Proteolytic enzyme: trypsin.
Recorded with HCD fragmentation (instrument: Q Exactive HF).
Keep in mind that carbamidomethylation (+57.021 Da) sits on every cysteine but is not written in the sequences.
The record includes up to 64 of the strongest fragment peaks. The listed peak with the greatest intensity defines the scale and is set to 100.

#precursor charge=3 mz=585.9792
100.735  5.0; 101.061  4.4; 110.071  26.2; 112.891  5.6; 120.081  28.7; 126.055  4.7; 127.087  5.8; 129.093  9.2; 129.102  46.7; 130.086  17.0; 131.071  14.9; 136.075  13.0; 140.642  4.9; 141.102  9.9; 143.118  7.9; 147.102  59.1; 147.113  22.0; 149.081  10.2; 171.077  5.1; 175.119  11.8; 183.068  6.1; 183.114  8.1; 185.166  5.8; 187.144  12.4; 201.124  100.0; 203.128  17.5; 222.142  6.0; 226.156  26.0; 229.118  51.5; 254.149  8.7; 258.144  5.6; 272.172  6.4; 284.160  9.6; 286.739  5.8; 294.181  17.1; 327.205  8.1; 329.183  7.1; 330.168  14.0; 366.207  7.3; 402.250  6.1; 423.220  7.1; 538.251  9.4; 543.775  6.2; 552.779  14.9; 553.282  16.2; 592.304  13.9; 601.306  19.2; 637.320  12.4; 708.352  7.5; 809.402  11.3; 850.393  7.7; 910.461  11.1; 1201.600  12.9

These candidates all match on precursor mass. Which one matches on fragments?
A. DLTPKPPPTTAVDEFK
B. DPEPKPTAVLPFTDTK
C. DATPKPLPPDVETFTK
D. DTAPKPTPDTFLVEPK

A = DLTPKPPPTTAVDEFK.

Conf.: very strong, 99%
Peak identities:
imm(F) 120.081
y1-H2O 129.102
y1-NH3 130.086
y1 147.113
a2 201.124
int PK 226.156
b2 229.118
y2 294.181
int TPK 327.205
b3 330.168
b7-H2O(2+) 366.207
y3 423.220
y4 538.251
y10-H2O(2+) 543.775
y10(2+) 552.779
y10(2+) 13C 553.282
y11-H2O(2+) 592.304
y11(2+) 601.306
y5 637.320
y6 708.352
y7 809.402
y8 910.461
y11 1201.600